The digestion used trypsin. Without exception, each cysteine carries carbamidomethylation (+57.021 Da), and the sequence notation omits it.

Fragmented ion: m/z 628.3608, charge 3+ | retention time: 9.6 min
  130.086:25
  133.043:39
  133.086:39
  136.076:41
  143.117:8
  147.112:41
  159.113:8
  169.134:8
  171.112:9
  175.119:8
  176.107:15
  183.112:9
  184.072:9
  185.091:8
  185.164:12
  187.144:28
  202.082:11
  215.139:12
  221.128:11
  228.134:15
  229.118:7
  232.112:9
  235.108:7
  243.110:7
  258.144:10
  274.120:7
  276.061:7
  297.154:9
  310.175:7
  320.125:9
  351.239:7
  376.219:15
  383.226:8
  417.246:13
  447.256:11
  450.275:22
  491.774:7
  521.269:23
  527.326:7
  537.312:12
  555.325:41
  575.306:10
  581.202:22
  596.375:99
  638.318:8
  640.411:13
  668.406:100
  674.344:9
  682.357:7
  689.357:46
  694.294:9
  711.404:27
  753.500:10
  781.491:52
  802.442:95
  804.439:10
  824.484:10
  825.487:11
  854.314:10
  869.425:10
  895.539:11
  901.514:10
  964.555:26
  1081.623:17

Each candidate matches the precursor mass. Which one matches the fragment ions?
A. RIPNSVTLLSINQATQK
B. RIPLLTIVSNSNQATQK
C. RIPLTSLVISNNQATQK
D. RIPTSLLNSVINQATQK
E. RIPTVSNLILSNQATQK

Candidate D. Looking at matched b and y ions, we get 7 for A, 5 for B, 7 for C, 12 for D and 5 for E.

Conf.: firm
Peaks accounted for: y1-NH3 at 130.086, y1 at 147.112, b3-H2O^2 at 175.119, internal-NS-H2O at 184.072, internal-NS at 202.082, internal-LN at 228.134, internal-NQ at 243.110, y2-NH3 at 258.144, y3 at 376.219, y4 at 447.256, b4-H2O at 450.275, a5 at 527.326, b5-H2O at 537.312, b5 at 555.325, y5 at 575.306, a6 at 640.411, b6 at 668.406, y6 at 689.357, a7 at 753.500, b7 at 781.491, y7 at 802.442, b8 at 895.539, y8 at 901.514, b9-H2O at 964.555, b10 at 1081.623